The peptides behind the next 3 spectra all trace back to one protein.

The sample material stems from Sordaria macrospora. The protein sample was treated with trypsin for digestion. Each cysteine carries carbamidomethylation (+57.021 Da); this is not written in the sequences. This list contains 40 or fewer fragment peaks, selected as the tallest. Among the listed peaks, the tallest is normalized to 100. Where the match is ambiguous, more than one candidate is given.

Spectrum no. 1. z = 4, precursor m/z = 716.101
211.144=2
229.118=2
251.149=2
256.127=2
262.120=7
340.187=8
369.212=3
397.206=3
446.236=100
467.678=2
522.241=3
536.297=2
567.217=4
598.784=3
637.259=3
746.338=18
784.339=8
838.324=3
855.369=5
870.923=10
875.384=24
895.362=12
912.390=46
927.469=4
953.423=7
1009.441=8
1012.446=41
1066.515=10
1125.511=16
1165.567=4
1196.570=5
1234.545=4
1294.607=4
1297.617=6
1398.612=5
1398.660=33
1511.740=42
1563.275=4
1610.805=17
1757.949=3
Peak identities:
mz,ion
446.236,y4
746.338,y7
875.384,y8
1012.446,y9
1125.511,y10
1196.570,y11
598.784,y11(2+)
1297.617,y12
1398.660,y13
1511.740,y14
1610.805,y15
262.120,b2
522.241,b4
637.259,b5
784.339,b6
855.369,b7
912.390,b8
1009.441,b9
895.362,b8-NH3
1234.545,b11-NH3
211.144,internal PL
229.118,internal EV
251.149,internal LH
340.187,internal PLE
397.206,internal GPLE
Best hit: FNLM[Oxidation]DFAGPLEVLTTALHEANDPSSR
Certainty: 0.99
Could also be: none

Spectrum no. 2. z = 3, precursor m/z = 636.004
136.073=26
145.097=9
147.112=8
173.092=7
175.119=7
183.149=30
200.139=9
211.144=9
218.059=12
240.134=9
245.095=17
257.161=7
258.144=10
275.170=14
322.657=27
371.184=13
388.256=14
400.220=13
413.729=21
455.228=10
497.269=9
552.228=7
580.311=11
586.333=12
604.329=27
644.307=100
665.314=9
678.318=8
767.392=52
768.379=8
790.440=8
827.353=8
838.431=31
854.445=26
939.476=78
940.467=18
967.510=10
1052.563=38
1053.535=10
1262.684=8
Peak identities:
mz,ion
147.112,y1
275.170,y2
388.256,y3
604.329,y5
767.392,y6
838.431,y7
939.476,y8
1052.563,y9
1262.684,y11
200.139,b2
400.220,b4
497.269,b5
644.307,b6
322.657,b6(2+)
371.184,b7(2+)
854.445,b8
257.161,y2-H2O
258.144,y2-NH3
240.134,b5-H2O(2+)
580.311,b6-CH4SO
790.440,b8-CH4SO
145.097,internal TA-CO
173.092,internal TA
183.149,internal PL-CO
211.144,internal PL
245.095,internal PM[Oxidation]
136.073,Imm-Y
Best hit: AKAEPM[Oxidation]PLITAYSEIQK
Certainty: 0.99
Could also be: none

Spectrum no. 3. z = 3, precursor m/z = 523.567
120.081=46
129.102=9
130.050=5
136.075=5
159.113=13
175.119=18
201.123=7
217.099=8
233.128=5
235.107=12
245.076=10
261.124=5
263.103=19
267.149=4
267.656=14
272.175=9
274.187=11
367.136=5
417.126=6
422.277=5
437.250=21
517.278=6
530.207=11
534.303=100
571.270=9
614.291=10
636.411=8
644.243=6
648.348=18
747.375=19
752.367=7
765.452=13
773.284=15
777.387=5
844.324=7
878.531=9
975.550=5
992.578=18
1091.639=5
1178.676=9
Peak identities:
mz,ion
175.119,y1
274.187,y2
437.250,y3
534.303,y4
267.656,y4(2+)
648.348,y5
777.387,y6
263.103,b2
517.278,y4-NH3
235.107,a2
233.128,internal PY-CO
245.076,internal DE
261.124,internal PY
417.126,internal GDED
120.081,Imm-F
136.075,Imm-Y
Best hit: FDIGDEDENPYVR
Certainty: 0.99
Could also be: none
Probably co-isolated: NDHYGGEAASVNLETLFKK (4+, m/z 524.01): b3 367.136, y3 422.277, y5 636.411, b6 644.243, y6 765.452, b7 773.284, b8 844.324, y7 878.531, y8 992.578, y9 1091.639, y10 1178.676

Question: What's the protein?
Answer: DJ-1/PfpI domain-containing protein (SMACR_00892, A0A8S8ZPG9).

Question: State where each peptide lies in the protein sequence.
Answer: FNLMDFAGPLEVLTTALHEANDPSSR (23-48), AKAEPMPLITAYSEIQK (102-118), FDIGDEDENPYVR (189-201).

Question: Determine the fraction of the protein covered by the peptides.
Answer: 19% of the sequence (56 out of 290 residues).